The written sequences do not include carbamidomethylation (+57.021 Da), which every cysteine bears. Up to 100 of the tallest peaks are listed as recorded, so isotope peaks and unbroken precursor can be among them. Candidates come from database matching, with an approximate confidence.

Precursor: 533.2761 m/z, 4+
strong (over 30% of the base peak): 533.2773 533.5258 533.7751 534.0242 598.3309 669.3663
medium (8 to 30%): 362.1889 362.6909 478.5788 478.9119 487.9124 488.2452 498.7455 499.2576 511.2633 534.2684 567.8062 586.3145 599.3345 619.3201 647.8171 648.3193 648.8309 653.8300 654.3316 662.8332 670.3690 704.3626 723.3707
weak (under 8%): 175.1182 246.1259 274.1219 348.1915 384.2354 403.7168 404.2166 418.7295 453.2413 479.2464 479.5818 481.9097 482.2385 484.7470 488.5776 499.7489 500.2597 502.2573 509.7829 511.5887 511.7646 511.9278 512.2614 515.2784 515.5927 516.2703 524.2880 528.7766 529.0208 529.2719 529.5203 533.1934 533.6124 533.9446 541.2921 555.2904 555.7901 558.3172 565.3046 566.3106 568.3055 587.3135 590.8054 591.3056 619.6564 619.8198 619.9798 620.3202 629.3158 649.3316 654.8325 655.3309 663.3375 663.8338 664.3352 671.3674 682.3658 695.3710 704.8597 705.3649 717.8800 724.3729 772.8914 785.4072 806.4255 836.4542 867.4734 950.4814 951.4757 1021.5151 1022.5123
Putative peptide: RINMAHLCIAGSHAVN(-17.03)GVAR
Reliability: 70%
Observed mass: 2129.075 Da
Assigned peaks:
y1	175.1182
int. LC-CO	246.1259
int. LC	274.1219
b6^2+	362.1889
b6^2+ M+1	362.6909
b3	384.2354
y8^2+	403.7168
y8^2+ M+1	404.2166
b7^2+	418.7295
b13^3+	487.9124
b13^3+ M+1	488.2452
b13^3+ M+2	488.5776
b8^2+	498.7455
y5	499.2576
y5 M+1	500.2597
y11-H2O^2+	502.2573
y11^2+	511.2633
b14^3+	511.5887
y11^2+ M+1	511.7646
b14^3+ M+1	511.9278
b14^3+ M+2	512.2614
b4	515.2784
y15^3+	515.5927
precursor-H2O^4+	528.7766
precursor-NH3^4+	529.0208
precursor-NH3^4+ M+1	529.2719
precursor-NH3^4+ M+2	529.5203
precursor^4+	533.2773
precursor^4+ M+1	533.5258
precursor^4+ M+2	533.7751
precursor^4+ M+3	534.0242
b9^2+	555.2904
b9^2+ M+1	555.7901
a5	558.3172
y12^2+	567.8062
y12^2+ M+1	568.3055
b5	586.3145
b5 M+1	587.3135
b10^2+	590.8054
b10^2+ M+1	591.3056
y6	598.3309
y6 M+1	599.3345
b11^2+	619.3201
b11^2+ M+1	619.8198
b11^2+ M+2	620.3202
y13^2+	647.8171
y13^2+ M+1	648.3193
b12-H2O^2+	653.8300
b12-H2O^2+ M+1	654.3316
b12-H2O^2+ M+2	654.8325
b12-H2O^2+ M+3	655.3309
b12^2+	662.8332
b12^2+ M+1	663.3375
b12^2+ M+2	663.8338
b12^2+ M+3	664.3352
y7	669.3663
y7 M+1	670.3690
y7 M+2	671.3674
a6	695.3710
y14^2+	704.3626
y14^2+ M+1	704.8597
y14^2+ M+2	705.3649
b6	723.3707
b6 M+1	724.3729
y15^2+	772.8914
y8	806.4255
b7	836.4542
y10	950.4814
y11	1021.5151
y11 M+1	1022.5123

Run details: The sample material stems from Mus musculus. The study asks whether the muscle-specific E3 ubiquitin ligase MuRF1 is required for muscle wasting caused by pancreatic cancer. Wild-type and MuRF1 knockout mice received orthotopic KPC pancreatic tumor cells or saline (sham), and tibialis anterior muscles were collected over tumor progression. This dataset covers the ubiquitinome, measured on pooled muscle samples per group. Sample conditions: material: tibialis anterior muscle (pooled); extract: diGly (K-ε-GG) ubiquitin remnant peptide enrichment. enzyme=trypsin. Spectra were acquired by HCD fragmentation; the instrument was Orbitrap Fusion Lumos.